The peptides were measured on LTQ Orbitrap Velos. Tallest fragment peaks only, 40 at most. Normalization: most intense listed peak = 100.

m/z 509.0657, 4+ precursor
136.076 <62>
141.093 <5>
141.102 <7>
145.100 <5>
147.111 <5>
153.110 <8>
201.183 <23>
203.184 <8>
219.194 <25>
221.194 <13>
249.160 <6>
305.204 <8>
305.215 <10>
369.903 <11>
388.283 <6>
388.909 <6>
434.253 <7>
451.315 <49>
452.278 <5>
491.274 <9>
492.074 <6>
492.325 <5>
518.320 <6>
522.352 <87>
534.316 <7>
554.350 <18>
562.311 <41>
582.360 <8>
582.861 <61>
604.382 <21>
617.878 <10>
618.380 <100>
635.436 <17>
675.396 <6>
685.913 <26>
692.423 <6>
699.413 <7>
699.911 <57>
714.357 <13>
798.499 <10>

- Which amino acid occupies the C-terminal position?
  K, that is, lysine.

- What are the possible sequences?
  [iTRAQ8plex]-EGALK[iTRAQ8plex]GAYIAK[iTRAQ8plex], 99%

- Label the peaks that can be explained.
  imm(Y) 136.076
whole tag 305.215
b1+ 434.253
y1+ 451.315
b2+ 491.274
y2+ 522.352
a3+ 534.316
b5++ 554.350
b3+ 562.311
b6++ 582.861
b7++ 618.380
y3+ 635.436
b4+ 675.396
b8++ 699.911
y4+ 798.499